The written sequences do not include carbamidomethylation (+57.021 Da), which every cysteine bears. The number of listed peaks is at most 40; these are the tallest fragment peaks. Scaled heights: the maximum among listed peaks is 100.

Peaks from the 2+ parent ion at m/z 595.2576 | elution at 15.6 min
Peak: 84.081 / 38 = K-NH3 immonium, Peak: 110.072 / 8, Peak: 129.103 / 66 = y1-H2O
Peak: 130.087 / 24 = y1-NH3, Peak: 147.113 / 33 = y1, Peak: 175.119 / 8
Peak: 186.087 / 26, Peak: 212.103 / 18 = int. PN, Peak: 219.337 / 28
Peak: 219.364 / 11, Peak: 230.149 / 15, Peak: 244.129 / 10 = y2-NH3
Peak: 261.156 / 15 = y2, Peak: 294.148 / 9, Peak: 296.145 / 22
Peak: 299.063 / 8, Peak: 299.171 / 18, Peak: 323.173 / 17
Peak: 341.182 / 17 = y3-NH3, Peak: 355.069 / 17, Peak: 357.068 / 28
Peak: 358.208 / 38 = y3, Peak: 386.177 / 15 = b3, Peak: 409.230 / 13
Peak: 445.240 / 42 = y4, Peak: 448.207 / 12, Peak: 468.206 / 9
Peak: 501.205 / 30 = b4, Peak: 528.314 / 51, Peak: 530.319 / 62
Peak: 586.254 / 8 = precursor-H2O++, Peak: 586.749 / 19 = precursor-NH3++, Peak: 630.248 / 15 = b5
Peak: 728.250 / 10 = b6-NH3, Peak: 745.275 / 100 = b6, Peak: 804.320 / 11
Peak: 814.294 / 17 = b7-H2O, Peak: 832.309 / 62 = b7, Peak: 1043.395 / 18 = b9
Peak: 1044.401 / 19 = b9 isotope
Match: RNDDEDSPNK
ID confidence: near certain, 99%
Modifications: none; Formula: C45H72N16O22; Calculated mass: 1188.5007 Da; Precursor error: -0.1 ppm; Cleavages seen: 7 of 9; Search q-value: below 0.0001; Source protein: Large ribosomal subunit protein eL31 (RpL31, Q9V597); Residues: 89-98; Observed mass: 1188.501 Da

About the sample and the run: Sample origin: Drosophila melanogaster. Conditions of this sample: material: flight muscle. Proteolysis was carried out with trypsin. MS/MS on Q Exactive HF, fragmentation by HCD.